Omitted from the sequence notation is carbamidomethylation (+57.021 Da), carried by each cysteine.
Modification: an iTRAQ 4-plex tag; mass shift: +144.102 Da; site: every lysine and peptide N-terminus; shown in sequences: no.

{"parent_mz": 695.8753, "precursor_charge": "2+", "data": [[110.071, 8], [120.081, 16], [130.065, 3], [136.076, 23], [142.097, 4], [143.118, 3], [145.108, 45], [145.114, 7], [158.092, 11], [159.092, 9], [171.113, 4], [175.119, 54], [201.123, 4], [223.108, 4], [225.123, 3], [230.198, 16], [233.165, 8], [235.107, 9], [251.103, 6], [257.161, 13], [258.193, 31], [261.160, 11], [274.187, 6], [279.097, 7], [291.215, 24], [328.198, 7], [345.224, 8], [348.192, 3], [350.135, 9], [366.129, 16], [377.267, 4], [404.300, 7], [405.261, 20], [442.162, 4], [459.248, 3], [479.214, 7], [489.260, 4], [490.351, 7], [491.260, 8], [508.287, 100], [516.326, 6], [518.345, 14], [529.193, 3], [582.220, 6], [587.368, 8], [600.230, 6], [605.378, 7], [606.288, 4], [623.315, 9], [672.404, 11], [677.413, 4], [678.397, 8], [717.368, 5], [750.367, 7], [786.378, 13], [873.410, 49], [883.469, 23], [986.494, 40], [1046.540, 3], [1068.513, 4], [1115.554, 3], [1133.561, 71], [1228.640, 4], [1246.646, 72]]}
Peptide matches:
1. LFLSYDYAVR [0.99]
Elemental formula: C64[13C]3H99N14[15N]O17 | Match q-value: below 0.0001 | Protein: Prenylcysteine oxidase 1 (Pcyox1, Q9CQF9) | Position in protein: 421-430 | Species: Mus musculus | Measured neutral mass: 1389.736 Da
Peak annotations: y(1)+ = 175.119, y(2)+ = 274.187, y(3)+ = 345.224, y(4)+ = 508.287, y(5)+ = 623.315, y(6)+ = 786.378, y(7)+ = 873.410, y(8)+ = 986.494, y(9)+ = 1133.561, b(1)+ = 258.193, b(2)+ = 405.261, b(3)+ = 518.345, b(4)+ = 605.378, b(6)+ = 883.469, b(7)+ = 1046.540, y(1)-NH3+ = 158.092, y(2)-NH3+ = 257.161, y(3)-NH3+ = 328.198, y(4)-NH3+ = 491.260, y(5)-NH3+ = 606.288, y(9)-H2O+ = 1115.554, b(4)-H2O+ = 587.368, a(1)+ = 230.198, a(2)+ = 377.267, a(3)+ = 490.351, AV-CO internal = 143.118, AV internal = 171.113, LS internal = 201.123, SY-CO internal = 223.108, FL-CO internal = 233.165, YA internal = 235.107, SY internal = 251.103, FL internal = 261.160, YD internal = 279.097, FLS internal = 348.192, DYA internal = 350.135, SYD internal = 366.129, YDY internal = 442.162, LSYD internal = 479.214, SYDY internal = 529.193, imm(F) = 120.081, imm(Y) = 136.076, intact tag = 145.108

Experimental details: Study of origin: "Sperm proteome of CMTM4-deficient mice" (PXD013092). Taxon: Mus musculus. Sample conditions: material: sperm; itraq mix: Cmtm4 knockout and wild type. enzyme=trypsin. The instrument was Q Exactive.